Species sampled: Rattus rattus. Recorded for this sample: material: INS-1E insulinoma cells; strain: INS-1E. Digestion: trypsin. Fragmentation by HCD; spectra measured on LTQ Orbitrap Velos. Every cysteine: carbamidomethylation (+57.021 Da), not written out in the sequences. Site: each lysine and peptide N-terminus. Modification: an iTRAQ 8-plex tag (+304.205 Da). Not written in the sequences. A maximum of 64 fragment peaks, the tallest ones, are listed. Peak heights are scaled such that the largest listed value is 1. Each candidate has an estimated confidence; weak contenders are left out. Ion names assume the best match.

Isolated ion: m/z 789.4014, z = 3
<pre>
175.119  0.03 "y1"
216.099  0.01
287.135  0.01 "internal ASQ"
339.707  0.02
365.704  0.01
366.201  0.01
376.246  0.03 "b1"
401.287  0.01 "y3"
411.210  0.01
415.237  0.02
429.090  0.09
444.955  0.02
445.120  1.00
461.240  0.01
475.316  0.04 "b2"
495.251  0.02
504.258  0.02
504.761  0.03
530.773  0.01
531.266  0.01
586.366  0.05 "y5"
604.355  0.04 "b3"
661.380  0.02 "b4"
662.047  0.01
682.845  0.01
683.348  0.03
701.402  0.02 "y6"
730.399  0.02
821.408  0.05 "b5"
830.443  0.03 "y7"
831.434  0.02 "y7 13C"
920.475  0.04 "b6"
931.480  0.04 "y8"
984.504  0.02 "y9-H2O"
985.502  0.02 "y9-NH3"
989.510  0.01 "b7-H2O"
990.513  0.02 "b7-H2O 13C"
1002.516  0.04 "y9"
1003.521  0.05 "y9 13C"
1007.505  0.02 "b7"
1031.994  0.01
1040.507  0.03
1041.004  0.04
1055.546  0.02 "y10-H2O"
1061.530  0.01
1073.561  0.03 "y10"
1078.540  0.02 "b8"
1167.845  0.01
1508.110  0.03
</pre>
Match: AVEGCVSASQAATEDGQLLR
Confidence: very strong
Formula: C90[13C]7H164N29[15N]O36S
Calculated mass: 2365.1850 Da
Precursor error: -1.1 ppm
Matched intensity: 31%
Bonds covered: 16 of 19
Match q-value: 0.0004
Residues whose order the peaks leave open: S9-Q10, G16-Q17